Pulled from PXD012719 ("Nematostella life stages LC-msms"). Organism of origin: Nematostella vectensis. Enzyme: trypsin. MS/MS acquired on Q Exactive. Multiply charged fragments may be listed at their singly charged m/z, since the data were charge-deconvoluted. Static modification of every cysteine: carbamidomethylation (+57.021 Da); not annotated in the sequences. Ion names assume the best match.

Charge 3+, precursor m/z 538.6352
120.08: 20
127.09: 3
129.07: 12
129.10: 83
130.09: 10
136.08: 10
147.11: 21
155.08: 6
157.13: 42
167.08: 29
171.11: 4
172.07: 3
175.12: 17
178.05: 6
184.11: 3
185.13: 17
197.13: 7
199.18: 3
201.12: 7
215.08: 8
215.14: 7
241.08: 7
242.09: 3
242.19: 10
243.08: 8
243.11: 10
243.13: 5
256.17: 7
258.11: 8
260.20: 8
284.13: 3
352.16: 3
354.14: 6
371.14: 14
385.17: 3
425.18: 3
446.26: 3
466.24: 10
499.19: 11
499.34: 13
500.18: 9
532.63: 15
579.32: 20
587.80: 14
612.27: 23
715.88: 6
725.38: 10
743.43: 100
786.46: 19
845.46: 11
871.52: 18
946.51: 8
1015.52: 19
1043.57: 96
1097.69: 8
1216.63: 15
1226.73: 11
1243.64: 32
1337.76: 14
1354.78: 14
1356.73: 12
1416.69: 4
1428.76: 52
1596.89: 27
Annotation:
- y1 +K, 147.11
- y2 +L, 260.20
- y7, 743.43
- y8 +K, 871.52
- y10 +IL, 1097.69
- y11 +E, 1226.73
- y1-18, 129.10
- y1-17, 130.09
- y2-18, 242.19
- y12-17, 1337.76
- b2-18, 242.09
- b2-17, 243.08
- b3-17, 371.14
- b4-18, 499.19
- b4-17, 500.18
- b5-18, 612.27
- prec-18(3+), 532.63
- internal PGE, 284.13
- internal PGET, 385.17
Hits:
* QMQEILKPGETVLK (confidence 99%)
Modifications: none
Monoisotopic mass: 1612.8858 Da
Explained intensity: 37%
Backbone bonds with an ion: 6 of 13
Neutral mass: 1612.884 Da